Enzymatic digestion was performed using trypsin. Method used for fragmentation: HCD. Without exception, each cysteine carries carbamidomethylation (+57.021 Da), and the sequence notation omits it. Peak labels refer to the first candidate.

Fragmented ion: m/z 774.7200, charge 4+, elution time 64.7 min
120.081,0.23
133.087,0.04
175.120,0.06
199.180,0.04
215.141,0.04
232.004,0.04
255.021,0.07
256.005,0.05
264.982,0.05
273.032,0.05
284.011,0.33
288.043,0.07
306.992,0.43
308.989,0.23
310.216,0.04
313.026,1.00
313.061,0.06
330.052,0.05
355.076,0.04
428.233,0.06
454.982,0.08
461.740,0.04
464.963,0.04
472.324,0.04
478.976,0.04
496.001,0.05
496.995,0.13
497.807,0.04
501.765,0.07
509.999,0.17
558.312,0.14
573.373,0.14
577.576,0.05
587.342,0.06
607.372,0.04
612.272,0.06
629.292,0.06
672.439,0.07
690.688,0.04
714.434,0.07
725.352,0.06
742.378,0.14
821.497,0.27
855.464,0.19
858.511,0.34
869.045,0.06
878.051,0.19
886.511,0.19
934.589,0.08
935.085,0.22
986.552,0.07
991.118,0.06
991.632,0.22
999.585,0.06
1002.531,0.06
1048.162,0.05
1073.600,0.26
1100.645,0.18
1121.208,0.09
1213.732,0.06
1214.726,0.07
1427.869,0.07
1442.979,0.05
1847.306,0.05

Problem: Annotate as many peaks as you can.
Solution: 175.120 y1, 587.342 y4, 886.511 y6, 999.585 y7, 1100.645 y8, 1213.732 y9, 607.372 y9 2+, 1427.869 y11, 714.434 y11 2+, 821.497 y13 2+, 878.051 y14 2+, 934.589 y15 2+, 991.118 y16 2+, 1121.208 y18 2+, 629.292 b6, 742.378 b7, 855.464 b8, 1002.531 b9, 869.045 y14-H2O 2+, 612.272 b6-NH3, 725.352 b7-NH3, 120.081 imm. F, 1214.726 y9 isotope

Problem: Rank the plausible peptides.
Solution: QDSANLLIFILLLTLTILTIWLFKHR
Certainty: 0.99

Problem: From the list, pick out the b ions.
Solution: b6, b7, b8 and b9.

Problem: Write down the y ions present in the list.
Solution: y1, y4, y6, y7, y8, y9, y11, y13, y14, y15, y16 and y18.

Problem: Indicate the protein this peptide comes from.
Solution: Sodium/hydrogen exchanger 6 (SLC9A6, Q92581), residues 69 to 94.

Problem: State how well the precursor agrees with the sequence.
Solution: The error is +6.4 ppm, given a calculated m/z of 774.7150.